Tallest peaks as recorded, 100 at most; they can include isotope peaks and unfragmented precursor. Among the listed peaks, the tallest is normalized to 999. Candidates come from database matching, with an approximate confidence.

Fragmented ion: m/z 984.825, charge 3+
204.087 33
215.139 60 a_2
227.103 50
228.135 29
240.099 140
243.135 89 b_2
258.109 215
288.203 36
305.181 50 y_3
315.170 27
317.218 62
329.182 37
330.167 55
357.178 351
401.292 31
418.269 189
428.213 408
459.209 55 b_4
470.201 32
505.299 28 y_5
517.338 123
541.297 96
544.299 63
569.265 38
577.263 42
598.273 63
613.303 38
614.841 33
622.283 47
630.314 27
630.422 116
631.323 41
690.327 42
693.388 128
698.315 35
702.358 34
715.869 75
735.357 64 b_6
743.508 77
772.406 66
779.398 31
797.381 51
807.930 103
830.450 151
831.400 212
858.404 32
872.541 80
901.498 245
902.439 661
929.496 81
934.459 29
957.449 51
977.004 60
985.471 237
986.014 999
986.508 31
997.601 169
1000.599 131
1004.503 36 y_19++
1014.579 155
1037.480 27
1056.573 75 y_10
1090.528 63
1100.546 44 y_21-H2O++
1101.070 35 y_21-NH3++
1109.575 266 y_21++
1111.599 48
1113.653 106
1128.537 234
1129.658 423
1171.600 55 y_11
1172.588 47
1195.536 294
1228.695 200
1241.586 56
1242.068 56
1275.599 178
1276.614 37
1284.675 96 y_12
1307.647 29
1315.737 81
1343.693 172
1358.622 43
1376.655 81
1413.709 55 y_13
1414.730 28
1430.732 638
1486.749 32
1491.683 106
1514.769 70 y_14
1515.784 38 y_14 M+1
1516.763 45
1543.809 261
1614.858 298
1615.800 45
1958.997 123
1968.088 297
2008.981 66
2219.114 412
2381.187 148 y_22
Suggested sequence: LETDLYPLGSSYVTEIDSVHDITVGTK
Confidence in the match: 90%
Mods: none; Cleavages seen: 12 of 26; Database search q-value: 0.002; Organism: Danio rerio; Observed mass: 2951.453 Da; Order taken from the database: L1-E2, T3-D4, P7-L8, G9-V13, S18-I22, T23-V24, G25-K27

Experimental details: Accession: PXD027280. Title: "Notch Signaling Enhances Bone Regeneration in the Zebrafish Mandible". Sample: Danio rerio. Homogenized mandible tissue protein (200 µg) digested by FASP with LysC and trypsin, C18 desalted; nanoUPLC 180 min reversed-phase gradient on Q Exactive HF, positive ESI, Top15 data-dependent HCD. Experimental condition: material: regenerating mandible tissue. The digest was prepared with trypsin. For these measurements the instrument was Q Exactive HF. Processing: isotope clusters collapsed and converted to charge 1; other peaks left as measured.